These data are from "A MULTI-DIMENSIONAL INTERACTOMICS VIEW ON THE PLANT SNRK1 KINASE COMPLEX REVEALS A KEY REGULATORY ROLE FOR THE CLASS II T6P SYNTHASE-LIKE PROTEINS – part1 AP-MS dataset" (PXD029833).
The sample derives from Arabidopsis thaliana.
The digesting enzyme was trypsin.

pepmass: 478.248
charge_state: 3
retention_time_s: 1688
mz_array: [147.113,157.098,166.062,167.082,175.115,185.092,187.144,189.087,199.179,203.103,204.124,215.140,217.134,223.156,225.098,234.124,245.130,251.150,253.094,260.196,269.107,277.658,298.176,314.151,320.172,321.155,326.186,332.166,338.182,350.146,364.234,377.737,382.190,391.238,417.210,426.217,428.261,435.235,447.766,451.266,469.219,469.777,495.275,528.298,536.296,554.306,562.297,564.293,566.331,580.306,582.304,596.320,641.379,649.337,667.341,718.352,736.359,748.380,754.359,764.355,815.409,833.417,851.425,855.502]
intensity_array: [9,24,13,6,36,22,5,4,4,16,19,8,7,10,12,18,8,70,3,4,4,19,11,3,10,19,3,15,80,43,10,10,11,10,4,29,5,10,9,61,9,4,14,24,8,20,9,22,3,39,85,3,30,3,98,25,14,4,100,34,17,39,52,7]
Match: LHSPFPSSEIYR
Conf.: very high, 99%
Modifications: none | Molecular formula: C66H97N17O19 | Monoisotopic mass: 1431.7147 Da | Bond coverage: 7 of 11 | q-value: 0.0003 | Precursor neutral mass: 1431.722 Da | Specificity: one end was not made by the enzyme | Residues whose order the peaks leave open: L1-H2, P6-S7, I10-R12
Annotated peaks: 157.098 -> internal SP-CO | 167.082 -> internal SP-H2O | 185.092 -> internal SP | 217.134 -> internal PF-CO | 223.156 -> a2 | 225.098 -> internal HS | 245.130 -> internal PF | 251.150 -> b2 | 320.172 -> b3-H2O | 321.155 -> y2-NH3 | 338.182 -> b3 | 417.210 -> y7-H2O++ | 426.217 -> y7++ | 435.235 -> b4 | 451.266 -> y3 | 469.219 -> internal HSPF | 554.306 -> a5 | 562.297 -> y4-H2O | 564.293 -> b5-H2O | 580.306 -> y4 | 582.304 -> b5 | 667.341 -> y5 | 736.359 -> y6-H2O | 748.380 -> b7-H2O | 833.417 -> y7-H2O | 851.425 -> y7